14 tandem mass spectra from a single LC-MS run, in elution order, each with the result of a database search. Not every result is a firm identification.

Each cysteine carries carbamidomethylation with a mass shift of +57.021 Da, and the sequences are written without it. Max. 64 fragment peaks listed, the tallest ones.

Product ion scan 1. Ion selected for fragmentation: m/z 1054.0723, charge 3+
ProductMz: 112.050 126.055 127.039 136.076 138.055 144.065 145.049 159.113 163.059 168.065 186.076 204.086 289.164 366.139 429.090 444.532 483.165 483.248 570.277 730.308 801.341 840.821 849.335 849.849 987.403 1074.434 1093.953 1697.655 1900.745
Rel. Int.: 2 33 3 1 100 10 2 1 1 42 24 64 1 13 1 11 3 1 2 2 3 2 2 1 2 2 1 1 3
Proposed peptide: SVYN(+1460.53)CSGEACSGHNR with an M+2 precursor [strong, 90%]
Mods: an N-glycan of composition HexNAc4Hex4 on N4
Intensity explained: 82%
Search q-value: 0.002
Identified fragments: 138.055 [oxonium HexNAc fragment], 204.086 [oxonium HexNAc], 168.065 [oxonium HexNAc-2H2O], 186.076 [oxonium HexNAc-H2O], 366.139 [oxonium HexHexNAc], 144.065 [oxonium HexNAc fragment], 1900.745 [Y1], 801.341 [y7], 849.335 [Y0++], 987.403 [y9], 570.277 [y5], 1074.434 [y10], 730.308 [y6], 136.076 [imm. Y], 483.248 [y4], 159.113 [a2], 1697.655 [Y0], 289.164 [y2]

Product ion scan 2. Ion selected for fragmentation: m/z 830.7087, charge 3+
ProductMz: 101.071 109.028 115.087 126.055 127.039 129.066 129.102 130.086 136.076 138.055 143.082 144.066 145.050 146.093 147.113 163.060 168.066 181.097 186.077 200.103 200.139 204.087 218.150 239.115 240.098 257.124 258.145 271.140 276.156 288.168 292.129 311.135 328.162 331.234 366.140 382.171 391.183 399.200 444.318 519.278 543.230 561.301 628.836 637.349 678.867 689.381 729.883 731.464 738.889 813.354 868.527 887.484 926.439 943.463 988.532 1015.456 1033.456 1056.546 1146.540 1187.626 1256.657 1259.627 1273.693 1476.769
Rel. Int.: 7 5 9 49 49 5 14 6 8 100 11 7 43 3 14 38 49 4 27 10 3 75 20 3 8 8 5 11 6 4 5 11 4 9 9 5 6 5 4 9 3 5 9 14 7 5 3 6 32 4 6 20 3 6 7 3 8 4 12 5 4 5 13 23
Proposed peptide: YQN(+1216.42)HSTVIIAK [strong, 90%]
Mods: an N-glycan of composition HexNAc2Hex5 on N3
Intensity explained: 54%
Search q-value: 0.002
Identified fragments: 138.055 [oxonium HexNAc fragment], 204.087 [oxonium HexNAc], 168.066 [oxonium HexNAc-2H2O], 738.889 [Y1++], 186.077 [oxonium HexNAc-H2O], 1476.769 [Y1], 218.150 [y2], 147.113 [y1], 637.349 [Y0++], 129.102 [y1-H2O], 1273.693 [Y0], 366.140 [oxonium HexHexNAc], 331.234 [y3], 136.076 [imm. Y], 101.071 [imm. Q], 144.066 [oxonium HexNAc fragment], 731.464 [y7], 943.463 [b8], 868.527 [y8], 130.086 [y1-NH3], 292.129 [b2], 1056.546 [b9], 444.318 [y4], 813.354 [b7-NH3], 200.139 [y2-H2O], 543.230 [b4], 926.439 [b8-NH3]

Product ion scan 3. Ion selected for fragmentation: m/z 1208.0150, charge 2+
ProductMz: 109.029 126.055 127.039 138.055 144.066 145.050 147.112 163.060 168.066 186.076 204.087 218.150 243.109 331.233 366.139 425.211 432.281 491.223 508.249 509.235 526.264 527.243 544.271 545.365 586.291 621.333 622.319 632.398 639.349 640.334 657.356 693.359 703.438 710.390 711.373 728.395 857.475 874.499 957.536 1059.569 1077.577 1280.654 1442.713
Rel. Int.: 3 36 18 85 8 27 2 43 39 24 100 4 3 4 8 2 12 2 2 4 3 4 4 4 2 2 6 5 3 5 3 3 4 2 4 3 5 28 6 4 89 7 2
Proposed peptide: GN(+1540.53)ASLTLAK [strong, 90%]
Mods: an N-glycan of composition HexNAc2Hex7 on N2
Intensity explained: 73%
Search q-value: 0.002
Identified fragments: 204.087 [oxonium HexNAc], 1077.577 [Y1], 138.055 [oxonium HexNAc fragment], 168.066 [oxonium HexNAc-2H2O], 874.499 [Y0], 186.076 [oxonium HexNAc-H2O], 432.281 [y4], 144.066 [oxonium HexNAc fragment], 366.139 [oxonium HexHexNAc], 1280.654 [Y2], 632.398 [y6], 640.334 [b7-NH3], 545.365 [y5], 544.271 [b6], 331.233 [y3], 711.373 [b8-NH3], 527.243 [b6-NH3], 703.438 [y7], 218.150 [y2], 243.109 [b3], 526.264 [b6-H2O], 639.349 [b7-H2O], 657.356 [b7], 728.395 [b8], 1442.713 [Y3], 425.211 [b5-H2O], 147.112 [y1]

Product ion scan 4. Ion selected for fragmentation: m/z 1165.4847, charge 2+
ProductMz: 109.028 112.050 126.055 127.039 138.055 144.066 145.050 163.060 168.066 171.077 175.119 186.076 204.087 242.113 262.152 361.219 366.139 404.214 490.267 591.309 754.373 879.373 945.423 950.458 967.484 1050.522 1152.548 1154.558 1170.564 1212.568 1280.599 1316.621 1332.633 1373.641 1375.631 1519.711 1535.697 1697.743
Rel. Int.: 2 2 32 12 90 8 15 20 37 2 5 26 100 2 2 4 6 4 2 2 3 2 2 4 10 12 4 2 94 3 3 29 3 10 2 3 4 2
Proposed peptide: VN(+1362.48)YTEVSR [strong, 90%]
Mods: an N-glycan of composition HexNAc2Hex5Fuc1 on N2
Intensity explained: 77%
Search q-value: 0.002
Identified fragments: 204.087 [oxonium HexNAc], 1170.564 [Y1], 138.055 [oxonium HexNAc fragment], 168.066 [oxonium HexNAc-2H2O], 1316.621 [Y1+Fuc], 186.076 [oxonium HexNAc-H2O], 1373.641 [Y2], 967.484 [Y0], 144.066 [oxonium HexNAc fragment], 366.139 [oxonium HexHexNAc], 175.119 [y1], 361.219 [y3], 1535.697 [Y3], 754.373 [y6], 1519.711 [Y2+Fuc], 262.152 [y2], 490.267 [y4], 1697.743 [Y4], 591.309 [y5]

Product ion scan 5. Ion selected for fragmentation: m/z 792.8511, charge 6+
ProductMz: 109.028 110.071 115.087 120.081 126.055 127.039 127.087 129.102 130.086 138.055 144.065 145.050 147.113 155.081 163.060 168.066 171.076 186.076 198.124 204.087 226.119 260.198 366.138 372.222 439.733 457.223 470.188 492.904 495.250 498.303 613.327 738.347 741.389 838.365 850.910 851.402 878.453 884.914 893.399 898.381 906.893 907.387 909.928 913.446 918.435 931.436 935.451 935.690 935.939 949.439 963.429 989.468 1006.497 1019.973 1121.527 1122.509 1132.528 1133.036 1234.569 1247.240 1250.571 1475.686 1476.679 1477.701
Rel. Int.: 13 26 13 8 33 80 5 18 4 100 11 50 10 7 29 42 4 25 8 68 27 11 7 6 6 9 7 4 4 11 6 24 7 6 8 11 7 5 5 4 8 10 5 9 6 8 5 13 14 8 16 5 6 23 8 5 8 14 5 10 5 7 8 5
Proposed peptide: FPERQQSN(+1216.42)TCHSHLLPQPQEDQHQDTHLK [strong, 90%]
Mods: an N-glycan of composition HexNAc2Hex5 on N8
Intensity explained: 53%
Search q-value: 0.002
Identified fragments: 138.055 [oxonium HexNAc fragment], 204.087 [oxonium HexNAc], 168.066 [oxonium HexNAc-2H2O], 226.119 [int. PQ], 110.071 [imm. H], 186.076 [oxonium HexNAc-H2O], 738.347 [y12++], 129.102 [y1-H2O], 498.303 [y4], 144.065 [oxonium HexNAc fragment], 260.198 [y2], 147.113 [y1], 198.124 [int. PQ-CO], 850.910 [y14++], 1121.527 [y9], 1476.679 [Y5+++], 120.081 [imm. F], 366.138 [oxonium HexHexNAc], 878.453 [y7], 1475.686 [y12], 741.389 [y6], 470.188 [int. PQED], 439.733 [y7++], 918.435 [b15++], 1006.497 [y8], 613.327 [y5], 1250.571 [y10], 935.451 [Y1++++], 989.468 [y8-NH3], 909.928 [b15-NH3++], 495.250 [y8-NH3++], 130.086 [y1-NH3]

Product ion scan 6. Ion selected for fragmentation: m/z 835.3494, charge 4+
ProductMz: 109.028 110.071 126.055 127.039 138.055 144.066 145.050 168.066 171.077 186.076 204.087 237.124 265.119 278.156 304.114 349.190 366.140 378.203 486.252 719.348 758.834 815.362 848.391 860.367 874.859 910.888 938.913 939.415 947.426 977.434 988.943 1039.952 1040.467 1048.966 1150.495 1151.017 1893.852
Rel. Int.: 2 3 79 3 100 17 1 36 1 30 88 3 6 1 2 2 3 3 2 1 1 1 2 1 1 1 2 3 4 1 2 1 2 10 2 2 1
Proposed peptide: TYLFGHEENSTEHAMK with an N-glycan of about 1445 Da, composition not settled [strong, 90%]
Identified fragments: 138.055 [oxonium HexNAc fragment], 204.087 [oxonium HexNAc], 168.066 [oxonium HexNAc-2H2O], 186.076 [oxonium HexNAc-H2O], 144.066 [oxonium HexNAc fragment], 1048.966 [Y1++], 265.119 [b2], 947.426 [Y0++], 366.140 [oxonium HexHexNAc], 237.124 [a2], 110.071 [imm. H], 378.203 [b3], 486.252 [y4], 349.190 [y3], 1150.495 [Y2++], 848.391 [b7], 1893.852 [Y0], 719.348 [b6], 815.362 [y14++], 977.434 [b8], 758.834 [y13++], 278.156 [y2]

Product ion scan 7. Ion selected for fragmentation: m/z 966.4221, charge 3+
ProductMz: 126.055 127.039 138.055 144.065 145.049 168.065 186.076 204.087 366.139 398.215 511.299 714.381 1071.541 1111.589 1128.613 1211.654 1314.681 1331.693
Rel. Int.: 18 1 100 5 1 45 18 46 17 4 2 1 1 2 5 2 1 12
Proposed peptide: VGNFSLIHNK with an N-glycan of about 1769 Da, composition not settled [strong, 90%]
Identified fragments: 138.055 [oxonium HexNAc fragment], 204.087 [oxonium HexNAc], 168.065 [oxonium HexNAc-2H2O], 186.076 [oxonium HexNAc-H2O], 366.139 [oxonium HexHexNAc], 1331.693 [Y1], 144.065 [oxonium HexNAc fragment], 1128.613 [Y0], 398.215 [y3], 511.299 [y4], 714.381 [b7-NH3]

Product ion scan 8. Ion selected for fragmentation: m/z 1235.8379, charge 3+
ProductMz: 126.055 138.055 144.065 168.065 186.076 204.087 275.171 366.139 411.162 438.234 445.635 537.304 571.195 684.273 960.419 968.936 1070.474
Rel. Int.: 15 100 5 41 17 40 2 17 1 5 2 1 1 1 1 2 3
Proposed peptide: DGTHCLQCNNSLVYGAK with an N-glycan of about 1769 Da, composition not settled [strong, 90%]
Identified fragments: 138.055 [oxonium HexNAc fragment], 168.065 [oxonium HexNAc-2H2O], 204.087 [oxonium HexNAc], 366.139 [oxonium HexHexNAc], 186.076 [oxonium HexNAc-H2O], 144.065 [oxonium HexNAc fragment], 438.234 [y4], 1070.474 [Y1++], 275.171 [y3], 968.936 [Y0++], 571.195 [b5], 537.304 [y5], 684.273 [b6], 411.162 [b4]

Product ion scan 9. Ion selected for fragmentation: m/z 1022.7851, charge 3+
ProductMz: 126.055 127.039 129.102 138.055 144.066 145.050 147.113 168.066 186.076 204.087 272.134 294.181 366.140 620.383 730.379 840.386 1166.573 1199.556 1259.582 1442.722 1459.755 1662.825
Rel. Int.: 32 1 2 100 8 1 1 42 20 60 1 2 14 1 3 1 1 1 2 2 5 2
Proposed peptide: NGTHTLTDINVFK with an N-glycan of about 1607 Da, composition not settled [strong, 90%]
Identified fragments: 138.055 [oxonium HexNAc fragment], 204.087 [oxonium HexNAc], 168.066 [oxonium HexNAc-2H2O], 186.076 [oxonium HexNAc-H2O], 366.140 [oxonium HexHexNAc], 144.066 [oxonium HexNAc fragment], 1459.755 [Y0], 730.379 [Y0++], 294.181 [y2], 1662.825 [Y1], 129.102 [y1-H2O], 1166.573 [b11], 620.383 [y5], 840.386 [b8], 147.113 [y1]

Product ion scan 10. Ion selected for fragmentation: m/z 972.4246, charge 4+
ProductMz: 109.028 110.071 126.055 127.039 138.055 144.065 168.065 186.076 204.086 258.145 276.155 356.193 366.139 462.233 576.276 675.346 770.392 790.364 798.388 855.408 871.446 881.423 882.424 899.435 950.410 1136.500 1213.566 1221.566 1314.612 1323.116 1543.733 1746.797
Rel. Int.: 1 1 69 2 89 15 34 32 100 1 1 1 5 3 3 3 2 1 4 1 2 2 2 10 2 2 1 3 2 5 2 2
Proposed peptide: LNQASFHTPPNVSVCDVNWEK plus an N-glycan near 1445 Da; its composition is open [strong, 90%]
Identified fragments: 204.086 [oxonium HexNAc], 138.055 [oxonium HexNAc fragment], 168.065 [oxonium HexNAc-2H2O], 186.076 [oxonium HexNAc-H2O], 144.065 [oxonium HexNAc fragment], 899.435 [b8], 366.139 [oxonium HexHexNAc], 1323.116 [Y1++], 798.388 [b7], 576.276 [y4], 675.346 [y5], 462.233 [y3], 1221.566 [Y0++], 1136.500 [y9], 950.410 [y7], 770.392 [a7], 871.446 [a8], 882.424 [b8-H2O M+1], 881.423 [b8-H2O], 276.155 [y2], 110.071 [imm. H], 356.193 [b3], 258.145 [y2-H2O]

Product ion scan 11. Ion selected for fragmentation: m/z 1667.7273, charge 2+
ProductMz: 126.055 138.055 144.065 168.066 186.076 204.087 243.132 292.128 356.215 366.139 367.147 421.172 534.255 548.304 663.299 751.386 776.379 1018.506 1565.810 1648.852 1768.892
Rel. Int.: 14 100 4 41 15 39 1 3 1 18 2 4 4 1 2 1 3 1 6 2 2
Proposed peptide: YQEIIELESSLNK plus an N-glycan near 1769 Da; its composition is open [strong, 90%]
Identified fragments: 138.055 [oxonium HexNAc fragment], 168.066 [oxonium HexNAc-2H2O], 204.087 [oxonium HexNAc], 366.139 [oxonium HexHexNAc], 186.076 [oxonium HexNAc-H2O], 1565.810 [Y0], 144.065 [oxonium HexNAc fragment], 421.172 [b3], 534.255 [b4], 776.379 [b6], 292.128 [b2], 1768.892 [Y1], 1018.506 [b8], 243.132 [int. EI], 548.304 [y5], 356.215 [int. EII]

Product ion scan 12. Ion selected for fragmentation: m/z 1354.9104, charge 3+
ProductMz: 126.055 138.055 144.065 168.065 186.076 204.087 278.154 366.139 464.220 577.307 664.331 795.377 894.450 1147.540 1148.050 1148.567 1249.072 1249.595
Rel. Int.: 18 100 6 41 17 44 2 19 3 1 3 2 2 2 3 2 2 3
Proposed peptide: no confident match

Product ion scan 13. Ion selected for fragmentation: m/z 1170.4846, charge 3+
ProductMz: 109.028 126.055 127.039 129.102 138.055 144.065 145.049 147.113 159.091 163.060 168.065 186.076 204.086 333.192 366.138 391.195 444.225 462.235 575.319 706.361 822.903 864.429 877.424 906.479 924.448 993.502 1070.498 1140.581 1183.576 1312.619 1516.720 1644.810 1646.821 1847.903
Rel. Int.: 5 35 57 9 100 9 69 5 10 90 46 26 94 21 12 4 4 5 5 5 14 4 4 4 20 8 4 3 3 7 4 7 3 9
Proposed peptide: KFDN(+1864.63)FSSLMLEWK [strong, 90%]
Mods: an N-glycan of composition HexNAc2Hex9 on N4
Intensity explained: 62%
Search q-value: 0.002
Identified fragments: 138.055 [oxonium HexNAc fragment], 204.086 [oxonium HexNAc], 168.065 [oxonium HexNAc-2H2O], 186.076 [oxonium HexNAc-H2O], 333.192 [y2], 924.448 [Y1++], 822.903 [Y0++], 366.138 [oxonium HexHexNAc], 159.091 [imm. W], 129.102 [y1-H2O], 144.065 [oxonium HexNAc fragment], 1847.903 [Y1], 993.502 [y8], 1644.810 [Y0], 1312.619 [b11], 706.361 [y5], 462.235 [y3], 147.113 [y1], 575.319 [y4], 444.225 [y3-H2O], 1516.720 [y12], 906.479 [y7], 1070.498 [b9], 391.195 [b3], 1183.576 [b10], 1140.581 [y9]

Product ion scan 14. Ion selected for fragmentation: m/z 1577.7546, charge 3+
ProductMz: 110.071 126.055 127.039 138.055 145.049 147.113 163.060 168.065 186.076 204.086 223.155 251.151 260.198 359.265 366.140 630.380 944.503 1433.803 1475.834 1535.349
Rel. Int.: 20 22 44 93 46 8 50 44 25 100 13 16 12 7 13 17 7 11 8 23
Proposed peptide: HLN(+1864.63)SSLPRPQPAILLLTAAQDAAEVLK [strong, 90%]
Mods: an N-glycan of composition HexNAc2Hex9 on N3
Intensity explained: 71%
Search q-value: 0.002
Identified fragments: 204.086 [oxonium HexNAc], 138.055 [oxonium HexNAc fragment], 168.065 [oxonium HexNAc-2H2O], 186.076 [oxonium HexNAc-H2O], 1535.349 [Y1++], 110.071 [imm. H], 630.380 [y6], 251.151 [b2], 223.155 [a2], 366.140 [oxonium HexHexNAc], 260.198 [y2], 1433.803 [Y0++], 147.113 [y1], 944.503 [y9], 359.265 [y3]

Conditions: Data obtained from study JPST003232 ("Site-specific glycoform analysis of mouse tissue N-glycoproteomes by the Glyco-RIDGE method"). Sample source (organism): Mus musculus. The study maps site-specific N-glycoforms across six mouse tissues (kidney, liver, pancreas, spleen, stomach, testis) to compare glycan heterogeneity between tissues. It uses an MS1-based glycopeptide detection method (Glyco-RIDGE). Glycopeptides were desialylated and some were fractionated on reversed-phase (ODS) before LC-MS. Tissue proteins digested, glycopeptides enriched and desialylated (sialidase), optionally fractionated on ODS; analysed on monolithic column nanoLC with LTQ Orbitrap Velos, data-dependent HCD. Experimental condition: material: testis. Proteins were cut into peptides with trypsin. Instrument of acquisition: LTQ Orbitrap Velos.